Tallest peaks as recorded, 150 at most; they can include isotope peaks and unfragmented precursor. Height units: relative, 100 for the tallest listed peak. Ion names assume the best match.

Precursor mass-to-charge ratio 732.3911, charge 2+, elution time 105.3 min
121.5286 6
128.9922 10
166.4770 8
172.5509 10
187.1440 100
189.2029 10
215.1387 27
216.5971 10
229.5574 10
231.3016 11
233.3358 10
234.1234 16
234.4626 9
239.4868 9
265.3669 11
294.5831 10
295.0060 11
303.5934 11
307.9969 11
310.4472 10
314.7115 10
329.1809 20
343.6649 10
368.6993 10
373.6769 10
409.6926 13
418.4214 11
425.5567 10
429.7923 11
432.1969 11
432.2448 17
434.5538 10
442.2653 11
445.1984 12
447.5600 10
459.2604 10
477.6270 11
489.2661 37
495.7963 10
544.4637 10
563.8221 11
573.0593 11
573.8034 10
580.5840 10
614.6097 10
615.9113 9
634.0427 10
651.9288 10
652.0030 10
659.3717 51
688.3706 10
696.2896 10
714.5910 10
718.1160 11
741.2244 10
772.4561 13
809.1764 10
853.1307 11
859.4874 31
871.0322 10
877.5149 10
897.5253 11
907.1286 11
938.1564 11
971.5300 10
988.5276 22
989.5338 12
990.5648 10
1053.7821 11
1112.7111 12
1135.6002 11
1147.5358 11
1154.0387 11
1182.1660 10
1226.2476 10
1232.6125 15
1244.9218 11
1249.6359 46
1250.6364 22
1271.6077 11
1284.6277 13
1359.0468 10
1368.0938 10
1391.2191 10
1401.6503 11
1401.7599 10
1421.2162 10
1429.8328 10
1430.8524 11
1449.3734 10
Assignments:
- 187.1440: a2
- 215.1387: b2
- 329.1809: b3
- 432.2448: y4
- 489.2661: y5
- 659.3717: y7
- 772.4561: y8
- 859.4874: y9
- 988.5276: y10
- 989.5338: y10 M+1
- 1135.6002: y11
- 1232.6125: y12-NH3
- 1249.6359: y12
- 1250.6364: y12 M+1
Plausible peptides:
* TINFESLGIGGLDK, confident
Formula: C65H106N16O22 | Mass error: +0.6 ppm | Backbone bonds with an ion: 8 of 13 | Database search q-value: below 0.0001 | Taxon: Chlamydomonas reinhardtii | Neutral mass: 1462.768 Da | Order not shown by the fragments: T1-I2, G8-I9, G11-K14

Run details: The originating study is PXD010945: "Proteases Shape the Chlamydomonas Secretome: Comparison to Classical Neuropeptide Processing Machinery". Sample: Chlamydomonas reinhardtii. Sample details: material: soluble secretome of mating gametes; extract: SDS-PAGE gel slice, tryptic digest. Proteolytic enzyme: trypsin. Spectra were acquired on Orbitrap Fusion.